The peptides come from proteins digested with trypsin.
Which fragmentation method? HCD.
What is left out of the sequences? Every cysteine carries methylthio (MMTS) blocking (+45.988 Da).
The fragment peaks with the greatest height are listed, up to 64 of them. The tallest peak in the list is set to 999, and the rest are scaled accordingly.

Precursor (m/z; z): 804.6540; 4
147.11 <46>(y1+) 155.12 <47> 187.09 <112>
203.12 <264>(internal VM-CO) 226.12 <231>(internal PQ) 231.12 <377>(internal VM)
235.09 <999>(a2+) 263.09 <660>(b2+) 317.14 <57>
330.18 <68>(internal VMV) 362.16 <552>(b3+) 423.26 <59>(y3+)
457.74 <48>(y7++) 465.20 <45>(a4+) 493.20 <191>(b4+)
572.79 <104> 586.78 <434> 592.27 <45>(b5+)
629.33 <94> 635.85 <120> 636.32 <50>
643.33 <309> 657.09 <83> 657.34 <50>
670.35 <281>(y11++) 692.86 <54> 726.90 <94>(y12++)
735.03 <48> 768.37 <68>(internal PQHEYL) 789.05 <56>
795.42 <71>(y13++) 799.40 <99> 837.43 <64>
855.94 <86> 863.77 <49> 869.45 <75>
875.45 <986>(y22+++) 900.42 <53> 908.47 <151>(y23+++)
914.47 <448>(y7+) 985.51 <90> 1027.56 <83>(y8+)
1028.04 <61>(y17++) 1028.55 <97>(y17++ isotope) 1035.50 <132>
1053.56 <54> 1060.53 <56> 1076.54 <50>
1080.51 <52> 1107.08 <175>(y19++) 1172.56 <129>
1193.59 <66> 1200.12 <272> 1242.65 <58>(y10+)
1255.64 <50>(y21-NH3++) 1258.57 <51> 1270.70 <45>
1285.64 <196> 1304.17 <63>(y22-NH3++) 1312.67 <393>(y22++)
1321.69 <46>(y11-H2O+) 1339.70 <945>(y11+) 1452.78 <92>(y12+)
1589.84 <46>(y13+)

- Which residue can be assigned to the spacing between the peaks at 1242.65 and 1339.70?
  The step is 97.05; proline (P) has residue mass 97.05 and matches it.

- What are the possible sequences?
  CIVMVPQWGTHQTVHLPSQLPQHEYLK
Reliability: 99%

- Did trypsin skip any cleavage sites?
  No, none.

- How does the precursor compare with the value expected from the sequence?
  The deviation from the calculated m/z of 804.6542 is -0.3 ppm.

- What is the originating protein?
  Pre-mRNA-processing-splicing factor 8 (Prpf8, Q99PV0), residues 2144 to 2170.